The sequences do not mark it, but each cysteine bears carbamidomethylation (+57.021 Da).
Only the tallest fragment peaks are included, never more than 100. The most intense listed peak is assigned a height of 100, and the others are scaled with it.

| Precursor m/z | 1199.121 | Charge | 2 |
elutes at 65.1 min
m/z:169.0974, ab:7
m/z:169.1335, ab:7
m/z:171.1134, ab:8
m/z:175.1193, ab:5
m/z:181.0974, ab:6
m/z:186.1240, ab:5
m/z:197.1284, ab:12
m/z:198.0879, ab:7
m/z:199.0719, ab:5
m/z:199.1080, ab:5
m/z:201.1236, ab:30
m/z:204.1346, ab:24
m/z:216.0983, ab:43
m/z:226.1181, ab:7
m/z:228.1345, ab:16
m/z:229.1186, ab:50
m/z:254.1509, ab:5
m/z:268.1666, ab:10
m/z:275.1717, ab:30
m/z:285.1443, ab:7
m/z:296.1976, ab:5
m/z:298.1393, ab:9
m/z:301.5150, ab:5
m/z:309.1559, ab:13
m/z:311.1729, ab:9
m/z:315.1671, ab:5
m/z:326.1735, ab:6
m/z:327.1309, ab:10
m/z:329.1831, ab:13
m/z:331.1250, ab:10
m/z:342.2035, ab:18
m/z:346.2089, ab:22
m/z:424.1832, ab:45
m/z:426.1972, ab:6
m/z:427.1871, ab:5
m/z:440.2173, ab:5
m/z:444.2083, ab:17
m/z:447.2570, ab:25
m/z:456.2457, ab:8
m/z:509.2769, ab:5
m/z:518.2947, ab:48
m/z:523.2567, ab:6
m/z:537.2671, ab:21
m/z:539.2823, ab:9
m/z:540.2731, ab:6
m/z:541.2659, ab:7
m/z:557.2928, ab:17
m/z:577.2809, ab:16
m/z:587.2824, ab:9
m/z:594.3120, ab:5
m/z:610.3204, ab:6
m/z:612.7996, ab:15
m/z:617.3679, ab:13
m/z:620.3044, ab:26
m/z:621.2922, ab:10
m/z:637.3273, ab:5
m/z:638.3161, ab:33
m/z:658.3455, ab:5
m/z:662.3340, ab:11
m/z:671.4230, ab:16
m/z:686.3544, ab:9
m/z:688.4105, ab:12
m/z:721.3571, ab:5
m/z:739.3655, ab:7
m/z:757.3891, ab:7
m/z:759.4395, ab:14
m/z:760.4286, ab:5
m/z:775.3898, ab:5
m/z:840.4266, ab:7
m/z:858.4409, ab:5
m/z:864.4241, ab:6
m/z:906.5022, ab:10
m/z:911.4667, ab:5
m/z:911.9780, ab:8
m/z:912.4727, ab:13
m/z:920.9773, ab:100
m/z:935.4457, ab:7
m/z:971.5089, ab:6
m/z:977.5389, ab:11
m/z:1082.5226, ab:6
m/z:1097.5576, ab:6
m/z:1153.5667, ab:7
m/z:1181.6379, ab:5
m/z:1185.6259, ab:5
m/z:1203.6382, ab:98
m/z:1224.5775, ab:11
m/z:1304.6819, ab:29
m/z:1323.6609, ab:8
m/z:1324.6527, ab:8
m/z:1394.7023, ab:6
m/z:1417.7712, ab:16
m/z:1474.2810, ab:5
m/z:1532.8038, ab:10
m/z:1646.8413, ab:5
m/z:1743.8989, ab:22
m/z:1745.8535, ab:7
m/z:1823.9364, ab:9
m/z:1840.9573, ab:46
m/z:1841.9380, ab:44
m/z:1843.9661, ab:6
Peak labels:
* 204.13 = y2 +GK
* 275.17 = y3 +A
* 346.21 = y4 +A
* 447.26 = y5 +T
* 518.29 = y6 +A
* 617.37 = y7 +V
* 759.44 = y9 +AA
* 906.50 = y10 +F
* 977.54 = y11 +A
* 1203.64 = y13 +PE
* 1304.68 = y14 +T
* 1417.77 = y15 +L
* 1532.80 = y16 +D
* 1646.84 = y17 +N
* 1743.90 = y18 +P
* 1840.96 = y19 +P
* 920.98 = y19 2+
* 971.51 = y20 2+ +T
* 229.12 = b2 +DL
* 342.20 = b3 +I
* 456.25 = b4 +N
* 557.29 = b5 +T
* 186.12 = y2-H2O
* 329.18 = y4-NH3
* 1185.63 = y13-H2O
* 1823.94 = y19-NH3
* 911.98 = y19-H2O 2+
* 912.47 = y19-NH3 2+
* 539.28 = b5-H2O
* 540.27 = b5-NH3
* 637.33 = b6-NH3
* 201.12 = a2
* 171.11 = AV internal
* 181.10 = TP-H2O internal
* 198.09 = NT-H2O internal
* 199.11 = TP internal
* 216.10 = NT internal
* 228.13 = IN internal
* 298.14 = PEA internal
* 309.16 = PPN internal
* 315.17 = ATAA internal
* 327.13 = PND internal
* 424.18 = PPND internal
* 440.22 = PNDL internal
* 444.21 = NDLT internal
* 537.27 = PPNDL internal
* 541.27 = PNDLT internal
* 587.28 = PEAFAA internal
* 638.32 = PPNDLT internal
Top hit: DLINTPPNDLTPEAFAAVATAAGK
Confidence in the match: secure, 99%
Molecular formula: C106H169N27O36; Matched intensity: 70%; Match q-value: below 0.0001; Precursor neutral mass: 2396.227 Da; Order not fixed by the main ion series: D1-L2, P12-E13, G23-K24

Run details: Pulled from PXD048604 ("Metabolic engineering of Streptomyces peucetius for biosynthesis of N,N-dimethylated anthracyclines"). Sample species: Streptomyces peucetius subsp. caesius. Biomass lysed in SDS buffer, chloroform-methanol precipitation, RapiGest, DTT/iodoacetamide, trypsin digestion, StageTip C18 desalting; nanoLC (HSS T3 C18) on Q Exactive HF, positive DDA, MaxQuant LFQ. Enzymatic digestion was performed using trypsin. Spectra from Q Exactive HF, fragmentation method HCD.